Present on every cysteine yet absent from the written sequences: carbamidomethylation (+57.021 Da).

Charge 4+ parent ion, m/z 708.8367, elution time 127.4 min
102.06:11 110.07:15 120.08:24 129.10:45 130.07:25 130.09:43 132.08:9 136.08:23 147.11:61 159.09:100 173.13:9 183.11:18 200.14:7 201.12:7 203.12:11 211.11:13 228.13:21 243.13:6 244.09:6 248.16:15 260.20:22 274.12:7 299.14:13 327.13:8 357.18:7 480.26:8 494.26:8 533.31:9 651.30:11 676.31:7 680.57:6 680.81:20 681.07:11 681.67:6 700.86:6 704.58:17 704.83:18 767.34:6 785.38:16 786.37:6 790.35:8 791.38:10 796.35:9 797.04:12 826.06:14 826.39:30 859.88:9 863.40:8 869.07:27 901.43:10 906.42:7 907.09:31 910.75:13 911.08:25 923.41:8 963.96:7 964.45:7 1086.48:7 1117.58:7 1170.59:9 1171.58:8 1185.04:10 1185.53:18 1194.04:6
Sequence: LNESHRLHQFFRDMDDEESWIK
Match probability: 0.99
Calculated monoisotopic mass: 2831.3086 Da
Explained intensity: 64%
Backbone bonds with an ion: 10 of 21
Organism: Homo sapiens
Neutral mass: 2831.318 Da
Stretches of unproven order: H5-H8, Q9-D15, D16-E18
Peak identities:
- 147.11: y1 +K
- 260.20: y2 +I
- 533.31: y4 +SW
- 906.42: y7 +DEE
- 923.41: y14++
- 797.04: y18+++
- 826.06: y19+++ +S
- 869.07: y20+++ +E
- 907.09: y21+++ +N
- 680.57: y21++++
- 228.13: b2 +LN
- 357.18: b3 +E
- 494.26: b8++
- 963.96: b15++
- 767.34: b18+++ +DEE
- 1194.04: b19++ +S
- 796.35: b19+++
- 129.10: y1-H2O
- 130.09: y1-NH3
- 211.11: b2-NH3
- 1185.04: b19-H2O++
- 1185.53: b19-NH3++
- 200.14: a2
- 704.58: parent-NH3++++
- 244.09: internal NE
- 274.12: internal SW
- 102.06: imm E
- 110.07: imm H
- 120.08: imm F
- 159.09: imm W
- 704.83: parent-NH3++++ isotope
- 826.39: y19+++ isotope

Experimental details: Source species: Homo sapiens. Experimental condition: method: Q Exactive, LC-MS/MS. The enzyme used for digestion was trypsin. Dissociation method: HCD.